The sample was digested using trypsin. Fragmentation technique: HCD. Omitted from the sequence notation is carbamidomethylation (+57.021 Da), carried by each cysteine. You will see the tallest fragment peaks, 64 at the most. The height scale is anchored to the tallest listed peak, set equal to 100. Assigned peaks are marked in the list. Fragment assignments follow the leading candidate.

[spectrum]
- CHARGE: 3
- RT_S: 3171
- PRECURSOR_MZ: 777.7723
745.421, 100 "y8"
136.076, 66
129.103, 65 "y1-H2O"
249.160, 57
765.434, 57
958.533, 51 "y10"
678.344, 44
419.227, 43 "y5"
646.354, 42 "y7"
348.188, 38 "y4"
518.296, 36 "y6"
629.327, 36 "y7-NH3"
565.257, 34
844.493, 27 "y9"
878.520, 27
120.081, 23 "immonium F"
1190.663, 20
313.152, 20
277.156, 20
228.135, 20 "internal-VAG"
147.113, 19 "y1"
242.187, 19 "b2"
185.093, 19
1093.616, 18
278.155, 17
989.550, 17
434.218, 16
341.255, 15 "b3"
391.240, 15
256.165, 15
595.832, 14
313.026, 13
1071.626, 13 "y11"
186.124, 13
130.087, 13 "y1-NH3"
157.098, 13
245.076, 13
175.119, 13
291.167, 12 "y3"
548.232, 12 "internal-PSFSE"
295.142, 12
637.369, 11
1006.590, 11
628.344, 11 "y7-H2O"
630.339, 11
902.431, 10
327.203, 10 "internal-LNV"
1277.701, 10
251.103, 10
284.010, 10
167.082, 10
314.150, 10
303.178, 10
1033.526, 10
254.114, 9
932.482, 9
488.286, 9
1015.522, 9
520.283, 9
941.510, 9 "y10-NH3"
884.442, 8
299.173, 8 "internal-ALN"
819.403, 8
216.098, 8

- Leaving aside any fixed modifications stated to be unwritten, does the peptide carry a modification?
  No.

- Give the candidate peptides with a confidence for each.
  IKVPSFSETLSALNVVQVAGGSK
Confidence: 99%

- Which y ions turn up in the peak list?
  y1, y3, y4, y5, y6, y7, y8, y9, y10 and y11.

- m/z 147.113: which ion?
  The peak at m/z 147.113 is the ion y1, which here means the last residue (K), charge 1+.

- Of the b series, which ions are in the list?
  b2 and b3.